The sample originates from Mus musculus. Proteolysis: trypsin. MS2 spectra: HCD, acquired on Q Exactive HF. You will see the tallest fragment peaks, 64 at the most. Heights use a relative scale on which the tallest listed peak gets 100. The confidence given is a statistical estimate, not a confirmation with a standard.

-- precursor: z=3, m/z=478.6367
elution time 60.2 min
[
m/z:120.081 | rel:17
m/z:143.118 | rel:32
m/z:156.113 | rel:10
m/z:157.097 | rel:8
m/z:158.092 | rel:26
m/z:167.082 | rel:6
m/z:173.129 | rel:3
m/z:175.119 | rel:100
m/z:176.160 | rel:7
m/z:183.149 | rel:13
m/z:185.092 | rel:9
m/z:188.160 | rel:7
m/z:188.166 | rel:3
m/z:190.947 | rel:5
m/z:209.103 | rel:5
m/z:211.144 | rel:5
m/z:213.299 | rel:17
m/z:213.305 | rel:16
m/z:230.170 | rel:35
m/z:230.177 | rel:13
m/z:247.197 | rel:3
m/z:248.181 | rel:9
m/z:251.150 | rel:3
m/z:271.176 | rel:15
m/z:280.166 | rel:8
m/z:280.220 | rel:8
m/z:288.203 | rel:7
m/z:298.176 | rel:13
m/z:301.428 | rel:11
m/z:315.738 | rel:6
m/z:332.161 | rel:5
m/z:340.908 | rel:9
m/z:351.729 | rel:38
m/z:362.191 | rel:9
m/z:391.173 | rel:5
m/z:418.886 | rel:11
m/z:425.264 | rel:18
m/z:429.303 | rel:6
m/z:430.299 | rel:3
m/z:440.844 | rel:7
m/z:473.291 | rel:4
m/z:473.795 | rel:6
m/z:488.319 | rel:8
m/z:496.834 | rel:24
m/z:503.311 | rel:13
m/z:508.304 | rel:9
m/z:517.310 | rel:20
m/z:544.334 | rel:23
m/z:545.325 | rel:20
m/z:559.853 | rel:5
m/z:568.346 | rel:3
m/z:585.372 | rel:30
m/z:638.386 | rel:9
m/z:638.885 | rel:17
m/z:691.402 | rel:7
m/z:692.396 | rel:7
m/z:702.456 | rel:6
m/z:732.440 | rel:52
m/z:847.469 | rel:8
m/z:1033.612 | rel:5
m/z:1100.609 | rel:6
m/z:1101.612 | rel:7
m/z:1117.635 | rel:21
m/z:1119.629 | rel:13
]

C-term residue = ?
Residue: arginine (R).

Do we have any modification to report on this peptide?
Yes, the peptide is modified: a TMT 6/10/11-plex tag on the N-terminus and a TMT 6/10/11-plex tag on K1.

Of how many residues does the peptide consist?
The peptide is 8 residues long.

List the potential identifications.
[TMT6plex]-K[TMT6plex]DFPSILR (prob. 99%)

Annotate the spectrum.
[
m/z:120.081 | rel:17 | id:immonium F
m/z:143.118 | rel:32 | id:n/a
m/z:156.113 | rel:10 | id:n/a
m/z:157.097 | rel:8 | id:internal PS-CO
m/z:158.092 | rel:26 | id:y(1)-NH3
m/z:167.082 | rel:6 | id:internal PS-H2O
m/z:173.129 | rel:3 | id:n/a
m/z:175.119 | rel:100 | id:y(1)
m/z:176.160 | rel:7 | id:n/a
m/z:183.149 | rel:13 | id:n/a
m/z:185.092 | rel:9 | id:internal PS
m/z:188.160 | rel:7 | id:n/a
m/z:188.166 | rel:3 | id:n/a
m/z:190.947 | rel:5 | id:n/a
m/z:209.103 | rel:5 | id:n/a
m/z:211.144 | rel:5 | id:n/a
m/z:213.299 | rel:17 | id:n/a
m/z:213.305 | rel:16 | id:n/a
m/z:230.170 | rel:35 | id:intact tag
m/z:230.177 | rel:13 | id:n/a
m/z:247.197 | rel:3 | id:n/a
m/z:248.181 | rel:9 | id:n/a
m/z:251.150 | rel:3 | id:n/a
m/z:271.176 | rel:15 | id:y(2)-NH3
m/z:280.166 | rel:8 | id:internal PSI-H2O
m/z:280.220 | rel:8 | id:n/a
m/z:288.203 | rel:7 | id:y(2)
m/z:298.176 | rel:13 | id:internal PSI
m/z:301.428 | rel:11 | id:n/a
m/z:315.738 | rel:6 | id:n/a
m/z:332.161 | rel:5 | id:internal FPS
m/z:340.908 | rel:9 | id:n/a
m/z:351.729 | rel:38 | id:b(2)^2+
m/z:362.191 | rel:9 | id:n/a
m/z:391.173 | rel:5 | id:n/a
m/z:418.886 | rel:11 | id:n/a
m/z:425.264 | rel:18 | id:b(3)^2+
m/z:429.303 | rel:6 | id:n/a
m/z:430.299 | rel:3 | id:n/a
m/z:440.844 | rel:7 | id:n/a
m/z:473.291 | rel:4 | id:n/a
m/z:473.795 | rel:6 | id:b(4)^2+
m/z:488.319 | rel:8 | id:y(4)
m/z:496.834 | rel:24 | id:n/a
m/z:503.311 | rel:13 | id:n/a
m/z:508.304 | rel:9 | id:b(5)-H2O^2+
m/z:517.310 | rel:20 | id:b(5)^2+
m/z:544.334 | rel:23 | id:n/a
m/z:545.325 | rel:20 | id:n/a
m/z:559.853 | rel:5 | id:n/a
m/z:568.346 | rel:3 | id:y(5)-NH3
m/z:585.372 | rel:30 | id:y(5)
m/z:638.386 | rel:9 | id:n/a
m/z:638.885 | rel:17 | id:n/a
m/z:691.402 | rel:7 | id:n/a
m/z:692.396 | rel:7 | id:n/a
m/z:702.456 | rel:6 | id:b(2)
m/z:732.440 | rel:52 | id:y(6)
m/z:847.469 | rel:8 | id:y(7)
m/z:1033.612 | rel:5 | id:b(5)
m/z:1100.609 | rel:6 | id:n/a
m/z:1101.612 | rel:7 | id:n/a
m/z:1117.635 | rel:21 | id:n/a
m/z:1119.629 | rel:13 | id:n/a
]

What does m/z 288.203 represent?
m/z 288.203 corresponds to y(2), i.e. the last 2 residues (LR), charge 1+.

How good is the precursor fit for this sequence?
With a calculated m/z of 478.6342, the error comes to +5.2 ppm.